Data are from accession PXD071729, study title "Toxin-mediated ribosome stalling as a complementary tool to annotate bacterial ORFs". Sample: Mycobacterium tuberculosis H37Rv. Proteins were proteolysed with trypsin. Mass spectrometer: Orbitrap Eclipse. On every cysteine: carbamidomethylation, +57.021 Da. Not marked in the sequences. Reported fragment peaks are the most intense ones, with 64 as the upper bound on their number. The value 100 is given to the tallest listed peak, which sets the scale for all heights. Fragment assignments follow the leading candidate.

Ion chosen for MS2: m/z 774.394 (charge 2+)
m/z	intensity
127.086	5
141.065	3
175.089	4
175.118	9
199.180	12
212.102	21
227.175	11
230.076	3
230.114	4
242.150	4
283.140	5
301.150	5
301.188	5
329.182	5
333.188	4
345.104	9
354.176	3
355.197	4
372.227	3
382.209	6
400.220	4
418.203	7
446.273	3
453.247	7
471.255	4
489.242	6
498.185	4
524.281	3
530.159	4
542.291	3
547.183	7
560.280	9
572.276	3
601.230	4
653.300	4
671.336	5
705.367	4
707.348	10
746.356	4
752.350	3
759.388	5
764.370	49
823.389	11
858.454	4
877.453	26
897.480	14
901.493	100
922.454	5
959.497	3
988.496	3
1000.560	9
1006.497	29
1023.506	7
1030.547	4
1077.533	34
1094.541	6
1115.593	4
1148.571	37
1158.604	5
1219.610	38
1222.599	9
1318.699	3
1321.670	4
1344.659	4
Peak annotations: 175.118 is y(1) +R; 418.203 is y(4) +GAD; 489.242 is y(5) +A; 560.280 is y(6) +A; 707.348 is y(7) +F; 764.370 is y(8) +G; 877.453 is y(9) +L; 1006.497 is y(10) +E; 1077.533 is y(11) +A; 1148.571 is y(12) +A; 1219.610 is y(13) +A; 230.114 is b(3) +GTA; 329.182 is b(4) +V; 400.220 is b(5) +A; 471.255 is b(6) +A; 542.291 is b(7) +A; 671.336 is b(8) +E; 746.356 is y(8)-H2O; 141.065 is b(2)-H2O; 212.102 is b(3)-H2O; 382.209 is b(5)-H2O; 453.247 is b(6)-H2O; 524.281 is b(7)-H2O; 301.188 is a(4); 372.227 is a(5); 242.150 is internal AVA
Sequence: GTAVAAAELGFAAGADR (99%)
PTMs: none | Formula: C66H106N20O23 | Calculated mass: 1546.7740 Da | Explained intensity: 53% | Cleavages seen: 12 of 16 | Protein match: 2-isopropylmalate synthase (leuA, P9WQB3) | Residues: 291-307 | Order taken from the database: G1-A3, G14-D16
Looks chimeric with: AMDNDVPVCVLSAR (2+, m/z 773.87): 333.188 is y(3); 446.273 is y(4); 547.183 is b(5); 705.367 is y(6); 901.493 is y(8); 1000.560 is y(9); 1115.593 is y(10); 1344.659 is y(12)